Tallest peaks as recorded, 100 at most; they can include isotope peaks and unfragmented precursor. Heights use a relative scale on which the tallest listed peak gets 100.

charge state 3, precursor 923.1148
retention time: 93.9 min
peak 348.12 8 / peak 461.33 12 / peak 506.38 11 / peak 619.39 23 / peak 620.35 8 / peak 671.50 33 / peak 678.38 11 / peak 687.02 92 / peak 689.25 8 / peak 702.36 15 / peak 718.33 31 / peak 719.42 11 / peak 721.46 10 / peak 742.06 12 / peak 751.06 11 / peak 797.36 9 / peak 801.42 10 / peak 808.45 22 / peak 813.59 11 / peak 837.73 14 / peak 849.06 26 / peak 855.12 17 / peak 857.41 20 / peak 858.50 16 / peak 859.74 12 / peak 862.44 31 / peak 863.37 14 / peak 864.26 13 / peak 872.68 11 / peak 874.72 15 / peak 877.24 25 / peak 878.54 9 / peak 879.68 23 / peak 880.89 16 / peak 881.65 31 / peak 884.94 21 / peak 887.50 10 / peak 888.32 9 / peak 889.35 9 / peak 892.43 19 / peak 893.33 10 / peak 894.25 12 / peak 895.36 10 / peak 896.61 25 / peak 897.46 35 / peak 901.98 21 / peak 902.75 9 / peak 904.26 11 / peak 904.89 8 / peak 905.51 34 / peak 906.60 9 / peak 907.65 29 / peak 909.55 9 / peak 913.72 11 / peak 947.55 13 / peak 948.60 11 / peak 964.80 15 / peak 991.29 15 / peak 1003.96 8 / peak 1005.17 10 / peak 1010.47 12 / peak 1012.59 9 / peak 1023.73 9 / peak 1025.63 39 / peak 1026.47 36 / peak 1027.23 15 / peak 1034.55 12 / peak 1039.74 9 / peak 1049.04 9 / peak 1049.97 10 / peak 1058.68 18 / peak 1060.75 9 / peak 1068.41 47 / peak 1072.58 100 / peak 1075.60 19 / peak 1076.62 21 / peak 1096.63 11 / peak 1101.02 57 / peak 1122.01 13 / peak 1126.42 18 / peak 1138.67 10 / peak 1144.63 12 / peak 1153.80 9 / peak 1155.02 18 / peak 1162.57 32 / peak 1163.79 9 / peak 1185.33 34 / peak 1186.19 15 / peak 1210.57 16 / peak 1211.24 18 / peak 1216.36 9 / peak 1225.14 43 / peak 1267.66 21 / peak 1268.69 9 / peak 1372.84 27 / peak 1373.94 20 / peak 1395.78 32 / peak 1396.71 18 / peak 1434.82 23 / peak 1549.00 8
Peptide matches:
1. (cam)-YVWLVYEQEQPLSC(cam)DEPILSNK, probability 70%
2. none of these, probability 30%
Measured neutral mass: 2766.323 Da
What each peak is:
| m/z | ion |
|---|---|
| 348.12 | y3 |
| 461.33 | y4 |
| 506.38 | b3 |
| 619.39 | b4 |
| 620.35 | b4 M+1 |
| 671.50 | y6 |
| 687.02 | y12 2+ |
| 718.33 | b5 |
| 719.42 | b5 M+1 |
| 751.06 | y13 2+ |
| 879.68 | y15 2+ |
| 881.65 | b6 |
| 1025.63 | y17 2+ |
| 1049.04 | b16 2+ |
| 1075.60 | y9 |
| 1138.67 | b8 |
| 1144.63 | y10-H2O |
| 1162.57 | y10 |
| 1210.57 | b19 2+ |
| 1267.66 | b9 |
| 1268.69 | b9 M+1 |
| 1372.84 | y12 |
| 1373.94 | y12 M+1 |
| 1395.78 | b10 |
| 1396.71 | b10 M+1 |

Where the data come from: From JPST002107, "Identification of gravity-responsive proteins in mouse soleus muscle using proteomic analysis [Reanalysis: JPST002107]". The specimen is from Mus musculus. Sample conditions: strain: C57BL/6J; material: soleus muscle; treatment: hypergravity. The proteins were cleaved with trypsin. MS instrument: LTQ Orbitrap Elite. Fragments were measured at unit resolution, so match them within 0.5 m/z.